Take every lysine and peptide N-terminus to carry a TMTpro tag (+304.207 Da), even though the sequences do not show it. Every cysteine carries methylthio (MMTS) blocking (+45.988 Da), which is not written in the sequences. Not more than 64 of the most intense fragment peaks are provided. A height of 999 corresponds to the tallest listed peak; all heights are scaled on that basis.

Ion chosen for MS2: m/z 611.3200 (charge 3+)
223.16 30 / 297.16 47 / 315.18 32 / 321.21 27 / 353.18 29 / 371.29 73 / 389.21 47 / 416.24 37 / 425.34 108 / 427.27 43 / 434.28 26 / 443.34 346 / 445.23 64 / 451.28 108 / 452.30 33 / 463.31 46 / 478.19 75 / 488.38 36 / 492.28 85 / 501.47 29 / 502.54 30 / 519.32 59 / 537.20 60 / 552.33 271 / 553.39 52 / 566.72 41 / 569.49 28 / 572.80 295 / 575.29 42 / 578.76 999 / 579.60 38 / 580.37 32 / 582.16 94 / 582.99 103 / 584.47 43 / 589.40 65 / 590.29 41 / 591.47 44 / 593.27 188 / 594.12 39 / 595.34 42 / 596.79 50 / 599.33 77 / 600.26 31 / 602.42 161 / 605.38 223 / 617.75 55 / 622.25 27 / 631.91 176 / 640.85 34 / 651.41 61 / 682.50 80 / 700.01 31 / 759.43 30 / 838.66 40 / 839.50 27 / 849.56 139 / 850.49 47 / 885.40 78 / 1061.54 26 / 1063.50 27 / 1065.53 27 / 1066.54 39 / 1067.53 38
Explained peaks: 451.28 is y1 | 552.33 is y2 | 651.41 is y3 | 849.56 is y5 | 425.34 is y5^2 | 700.01 is y10^2 | 622.25 is b3 | 759.43 is b4 | 492.28 is b6^2 | 488.38 is y7-H3PO4^2 | 885.40 is b6-H3PO4 | 443.34 is b6-H3PO4^2 | 582.16 is b8-H2O^2 | 631.91 is b9-H2O^2 | 578.76 is p-H3PO4^3 | 452.30 is y1+i | 553.39 is y2+i | 850.49 is y5+i
What it could be:
  ETSHGS(ph)PTVTK (0.95)
PTMs: phosphorylation on S6; Formula: C63[13C]14H129N16[15N]4O28P; Error: +0.4 ppm; Explained intensity: 50%; From protein: Nuclear receptor coactivator 7 (NCOA7, Q8NI08); Protein positions: 379-389; Species: Homo sapiens; Order taken from the database: T2-S3, G5-S6, P7-T8

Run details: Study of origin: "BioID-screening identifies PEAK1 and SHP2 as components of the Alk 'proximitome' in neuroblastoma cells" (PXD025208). Origin (species): Homo sapiens. Sample details: strain: neuroblastoma cell line expressing inducible ALK-BirA*; material: cells; extract: streptavidin pull-down of biotinylated proteins. The peptides result from digestion with trypsin. The instrument in this experiment was Orbitrap Fusion Lumos; ions were fragmented by CID. Fragment m/z values are accurate only to about 0.5.